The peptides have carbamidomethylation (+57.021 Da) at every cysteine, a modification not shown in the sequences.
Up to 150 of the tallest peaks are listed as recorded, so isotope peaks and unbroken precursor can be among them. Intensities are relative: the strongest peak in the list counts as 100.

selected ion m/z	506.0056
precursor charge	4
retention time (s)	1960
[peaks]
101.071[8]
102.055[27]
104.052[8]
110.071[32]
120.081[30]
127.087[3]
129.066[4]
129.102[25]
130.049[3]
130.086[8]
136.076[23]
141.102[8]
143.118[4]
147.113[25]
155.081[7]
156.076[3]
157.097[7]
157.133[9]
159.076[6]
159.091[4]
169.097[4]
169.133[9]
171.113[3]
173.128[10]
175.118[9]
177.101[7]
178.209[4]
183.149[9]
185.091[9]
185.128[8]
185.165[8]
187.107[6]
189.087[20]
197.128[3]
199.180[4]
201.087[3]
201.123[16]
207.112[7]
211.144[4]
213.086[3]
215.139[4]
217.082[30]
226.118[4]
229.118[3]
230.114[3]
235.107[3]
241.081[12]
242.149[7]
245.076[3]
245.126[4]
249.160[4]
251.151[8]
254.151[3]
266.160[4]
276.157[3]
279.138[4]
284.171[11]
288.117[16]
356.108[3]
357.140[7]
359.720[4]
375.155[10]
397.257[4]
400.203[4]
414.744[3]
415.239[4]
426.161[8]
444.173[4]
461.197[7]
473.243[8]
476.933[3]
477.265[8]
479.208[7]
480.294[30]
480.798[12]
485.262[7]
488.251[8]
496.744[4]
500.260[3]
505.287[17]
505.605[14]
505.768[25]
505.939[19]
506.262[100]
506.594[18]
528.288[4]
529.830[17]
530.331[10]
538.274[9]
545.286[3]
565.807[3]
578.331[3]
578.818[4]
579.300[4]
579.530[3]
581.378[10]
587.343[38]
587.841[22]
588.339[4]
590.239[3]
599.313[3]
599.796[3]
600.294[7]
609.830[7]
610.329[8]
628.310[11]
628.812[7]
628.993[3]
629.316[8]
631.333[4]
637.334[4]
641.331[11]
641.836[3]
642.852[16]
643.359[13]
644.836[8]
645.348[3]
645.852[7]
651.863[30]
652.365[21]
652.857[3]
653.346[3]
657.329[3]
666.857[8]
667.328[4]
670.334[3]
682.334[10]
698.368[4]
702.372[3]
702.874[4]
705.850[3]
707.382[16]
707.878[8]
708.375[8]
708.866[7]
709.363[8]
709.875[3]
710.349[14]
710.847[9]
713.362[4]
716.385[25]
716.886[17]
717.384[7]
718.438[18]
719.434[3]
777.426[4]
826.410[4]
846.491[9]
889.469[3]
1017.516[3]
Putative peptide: SEASSQEEDVLQHAIIHK
Conf.: 99%
Could also be: none found
Chemical formula: C85H137N25O32
Order taken from the database: S1-E2, S5-Q6, A14-I15
Annotation: 101.071 imm(Q), 102.055 imm(E), 110.071 imm(H), 129.102 y1-H2O, 130.086 y1-NH3, 147.113 y1, 157.133 AI-CO internal, 159.076 AS internal, 185.128 AI internal, 189.087 a2, 201.087 EA internal, 217.082 b2, 242.149 LQ internal, 245.076 ED internal, 251.151 IH internal, 266.160 y2-H2O, 284.171 y2, 288.117 b3, 357.140 b4-H2O, 359.720 y6^2, 375.155 b4, 397.257 y3, 415.239 y7-NH3^2, 444.173 b5-H2O, 480.294 y8^2, 480.798 y8^2 iso1, 529.830 y9^2, 530.331 y9^2 iso1, 578.331 y10-H2O^2, 581.378 y5, 587.343 y10^2, 587.841 y10^2 iso1, 588.339 y10^2 iso2, 590.239 b6, 642.852 y11-H2O^2, 643.359 y11-H2O^2 iso1, 651.863 y11^2, 652.365 y11^2 iso1, 652.857 y11^2 iso2, 707.382 y12-H2O^2, 707.878 y12-H2O^2 iso1, 708.375 y12-H2O^2 iso2, 708.866 y12-H2O^2 iso3, 716.385 y12^2, 716.886 y12^2 iso1, 717.384 y12^2 iso2, 718.438 y6, 719.434 y6 iso1, 846.491 y7

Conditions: Conditions of this sample: run type: standard; material: synthetic tryptic peptide pool. Fragmentation: HCD; instrument: Orbitrap Fusion ETD. Origin: chemical peptide synthesis.